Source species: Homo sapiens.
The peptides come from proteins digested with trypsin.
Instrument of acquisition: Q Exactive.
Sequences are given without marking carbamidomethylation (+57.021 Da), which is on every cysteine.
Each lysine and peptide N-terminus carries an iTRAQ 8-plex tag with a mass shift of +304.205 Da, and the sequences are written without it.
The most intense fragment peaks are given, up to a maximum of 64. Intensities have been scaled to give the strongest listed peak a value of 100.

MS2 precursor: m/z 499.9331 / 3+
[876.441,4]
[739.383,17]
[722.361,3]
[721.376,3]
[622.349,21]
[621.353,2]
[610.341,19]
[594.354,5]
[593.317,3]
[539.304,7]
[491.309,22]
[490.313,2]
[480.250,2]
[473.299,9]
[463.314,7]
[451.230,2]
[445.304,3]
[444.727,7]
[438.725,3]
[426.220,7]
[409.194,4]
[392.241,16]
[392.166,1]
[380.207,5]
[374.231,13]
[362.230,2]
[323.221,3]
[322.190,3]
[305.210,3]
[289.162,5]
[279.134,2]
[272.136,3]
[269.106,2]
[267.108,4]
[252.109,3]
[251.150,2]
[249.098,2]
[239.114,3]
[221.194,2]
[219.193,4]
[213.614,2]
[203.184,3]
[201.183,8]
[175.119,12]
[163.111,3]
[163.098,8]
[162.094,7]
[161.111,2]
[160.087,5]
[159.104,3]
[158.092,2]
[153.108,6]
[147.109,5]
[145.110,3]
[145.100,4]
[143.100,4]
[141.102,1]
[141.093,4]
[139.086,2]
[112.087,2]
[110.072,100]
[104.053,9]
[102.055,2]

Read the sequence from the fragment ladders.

For precursor m/z 499.9331 and charge 3+: neutral mass 1496.777 Da.

y ions in order from the C-terminus, measured from water plus a proton (19.018):
y1 175.119: +156.101 = R
y2 289.162: +114.043 = N
y3 426.220: +137.058 = H
y4 539.304: +113.084 = L/I
y5 610.341: +71.037 = A
y6 739.383: +129.042 = E
y7 876.441: +137.058 = H
Gap from the last y ion to MH+: 621.34 = a gap that fits M + W, after taking off the terminal +304.21 (order open)

b-ion ladder, read starting at the N-terminus, from a single proton (1.007):
b1 392.241: +391.234 = S with the terminal +304.21
b2 491.309: +99.068 = V
b3 622.349: +131.040 = M

SVMHEALHNR is the matched peptide, and its calculated mass is 1496.782 Da. The masses do not tell L from I, so that choice is not read from the ladders.

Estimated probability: 99%
Interpreted peaks: imm(E) 102.055, imm(M) 104.053, imm(H) 110.072, imm(R-NH3) 112.087, y(1)-NH3 158.092, y(1) 175.119, y(3)++ 213.614, internal HE-CO 239.114, internal HE-H2O 249.098, internal LH 251.150, internal HN 252.109, internal HE 267.108, internal MH 269.106, y(2)-NH3 272.136, y(2) 289.162, intact tag 305.210, b(4)++ 380.207, b(1) 392.241, y(3)-NH3 409.194, y(3) 426.220, y(7)++ 438.725, b(5)++ 444.727, internal HEAL 451.230, a(2) 463.314, b(2)-H2O 473.299, b(6)++ 480.250, b(2) 491.309, y(4) 539.304, y(5)-NH3 593.317, a(3) 594.354, y(5) 610.341, b(3) 622.349, y(6)-H2O 721.376, y(6)-NH3 722.361, y(6) 739.383, y(7) 876.441